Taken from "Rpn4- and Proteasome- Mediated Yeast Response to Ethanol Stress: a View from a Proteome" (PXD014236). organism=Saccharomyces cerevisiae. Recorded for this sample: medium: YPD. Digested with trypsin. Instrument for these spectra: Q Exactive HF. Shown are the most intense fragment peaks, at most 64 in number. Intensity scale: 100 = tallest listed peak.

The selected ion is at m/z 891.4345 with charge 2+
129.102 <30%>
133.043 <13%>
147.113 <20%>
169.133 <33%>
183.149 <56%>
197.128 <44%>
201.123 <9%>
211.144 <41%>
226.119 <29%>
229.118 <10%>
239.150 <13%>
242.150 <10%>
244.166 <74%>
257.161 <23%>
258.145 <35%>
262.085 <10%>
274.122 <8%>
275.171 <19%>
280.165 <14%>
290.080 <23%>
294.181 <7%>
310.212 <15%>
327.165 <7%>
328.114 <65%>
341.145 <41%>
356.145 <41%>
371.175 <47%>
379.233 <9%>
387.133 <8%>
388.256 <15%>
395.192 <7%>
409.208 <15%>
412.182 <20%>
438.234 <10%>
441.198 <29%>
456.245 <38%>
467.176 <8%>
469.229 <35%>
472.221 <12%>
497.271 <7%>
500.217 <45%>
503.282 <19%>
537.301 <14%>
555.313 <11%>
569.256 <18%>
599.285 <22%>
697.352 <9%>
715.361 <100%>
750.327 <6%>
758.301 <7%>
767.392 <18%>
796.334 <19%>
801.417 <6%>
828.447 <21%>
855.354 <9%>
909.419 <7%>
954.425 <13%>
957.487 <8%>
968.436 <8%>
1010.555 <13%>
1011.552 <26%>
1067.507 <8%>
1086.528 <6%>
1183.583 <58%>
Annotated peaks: y1 (147.113), y2 (275.171), y3 (388.256), y4 (503.282), y6 (715.361), y7 (828.447), y8 (957.487), y9 (1086.528), y10 (1183.583), b2 (197.128), b3 (310.212), b5 (599.285), b8 (954.425), b9 (1067.507), y1-H2O (129.102), y2-H2O (257.161), y2-NH3 (258.145), y6-H2O (697.352), a2 (169.133), internal PDD (328.114), internal EPE (356.145), internal PLC[Carbamidomethyl] (371.175), internal C[Carbamidomethyl]EP (387.133), internal LPDD (441.198), internal PEEL (469.229), internal PLC[Carbamidomethyl]E (500.217), internal PDDIQ (569.256), imm C(cam) (133.043)
Candidate sequences:
1. VPLC[Carbamidomethyl]EPEELPDDIQK (confidence 99%)
PTMs: carbamidomethylation on C4
Elemental formula: C77H124N18O28S
Explained intensity: 56%
Cleavages seen: 11 of 14
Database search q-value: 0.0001
Source protein: Serine palmitoyltransferase 2 (LCB2, P40970)
Residues: 10-24
Species: Saccharomyces cerevisiae